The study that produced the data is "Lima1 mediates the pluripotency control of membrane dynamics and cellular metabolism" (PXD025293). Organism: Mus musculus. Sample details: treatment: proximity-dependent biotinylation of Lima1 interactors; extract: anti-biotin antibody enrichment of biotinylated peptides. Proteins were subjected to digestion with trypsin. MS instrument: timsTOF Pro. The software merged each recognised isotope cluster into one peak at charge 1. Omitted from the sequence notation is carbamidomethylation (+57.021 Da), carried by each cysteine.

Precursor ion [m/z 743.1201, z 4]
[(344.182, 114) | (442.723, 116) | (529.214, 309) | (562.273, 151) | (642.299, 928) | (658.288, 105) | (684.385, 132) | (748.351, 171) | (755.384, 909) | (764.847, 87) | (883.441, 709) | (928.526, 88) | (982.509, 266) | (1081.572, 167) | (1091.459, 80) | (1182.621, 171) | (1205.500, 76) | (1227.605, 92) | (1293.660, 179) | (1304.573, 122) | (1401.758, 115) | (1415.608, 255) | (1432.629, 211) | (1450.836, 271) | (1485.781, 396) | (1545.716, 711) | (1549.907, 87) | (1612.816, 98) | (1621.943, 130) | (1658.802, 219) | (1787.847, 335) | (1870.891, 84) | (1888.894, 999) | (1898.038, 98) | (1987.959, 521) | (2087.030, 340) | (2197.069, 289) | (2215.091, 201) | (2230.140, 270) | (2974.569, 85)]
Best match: HNYNILQVVTELLQVNNNDWYSHR (0.99)
Calculated mass: 2968.4580 Da
Error: -2.3 ppm
Bond coverage: 15 of 23
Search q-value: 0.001
Source protein: Next to BRCA1 gene 1 protein (Nbr1, P97432)
Species: Mus musculus
Peaks accounted for:
[(344.182, 114) "int TEL" | (442.723, 116) "n/a" | (529.214, 309) "b4" | (562.273, 151) "y4" | (642.299, 928) "b5" | (658.288, 105) "n/a" | (684.385, 132) "n/a" | (748.351, 171) "y5" | (755.384, 909) "b6" | (764.847, 87) "y12-NH3^2" | (883.441, 709) "b7" | (928.526, 88) "n/a" | (982.509, 266) "b8" | (1081.572, 167) "b9" | (1091.459, 80) "y8" | (1182.621, 171) "b10" | (1205.500, 76) "y9" | (1227.605, 92) "n/a" | (1293.660, 179) "b11-H2O" | (1304.573, 122) "y10" | (1401.758, 115) "n/a" | (1415.608, 255) "y11-NH3" | (1432.629, 211) "y11" | (1450.836, 271) "n/a" | (1485.781, 396) "n/a" | (1545.716, 711) "y12" | (1549.907, 87) "n/a" | (1612.816, 98) "n/a" | (1621.943, 130) "n/a" | (1658.802, 219) "y13" | (1787.847, 335) "y14" | (1870.891, 84) "y15-H2O" | (1888.894, 999) "y15" | (1898.038, 98) "n/a" | (1987.959, 521) "y16" | (2087.030, 340) "y17" | (2197.069, 289) "y18-H2O" | (2215.091, 201) "y18" | (2230.140, 270) "n/a" | (2974.569, 85) "n/a"]